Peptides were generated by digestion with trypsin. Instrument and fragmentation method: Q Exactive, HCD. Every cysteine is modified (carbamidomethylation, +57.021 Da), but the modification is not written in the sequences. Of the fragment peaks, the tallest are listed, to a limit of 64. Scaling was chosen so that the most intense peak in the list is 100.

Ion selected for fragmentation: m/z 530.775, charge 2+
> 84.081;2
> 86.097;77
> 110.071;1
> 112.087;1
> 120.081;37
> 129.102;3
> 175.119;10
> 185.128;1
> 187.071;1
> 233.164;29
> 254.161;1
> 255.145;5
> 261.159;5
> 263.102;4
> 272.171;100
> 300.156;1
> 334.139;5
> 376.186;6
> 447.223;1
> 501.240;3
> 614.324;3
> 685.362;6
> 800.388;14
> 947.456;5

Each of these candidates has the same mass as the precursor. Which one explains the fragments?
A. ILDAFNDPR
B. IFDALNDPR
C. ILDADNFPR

Result: B, IFDALNDPR.

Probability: 99%
Labelled peaks:
- 175.119: y1
- 272.171: y2
- 501.240: y4
- 614.324: y5
- 685.362: y6
- 800.388: y7
- 947.456: y8
- 261.159: b2
- 376.186: b3
- 447.223: b4
- 254.161: y2-H2O
- 255.145: y2-NH3
- 233.164: a2
- 185.128: AL internal
- 187.071: DA internal
- 263.102: FD internal
- 300.156: DAL internal
- 334.139: FDA internal
- 86.097: immonium L/I
- 112.087: immonium R-NH3
- 120.081: immonium F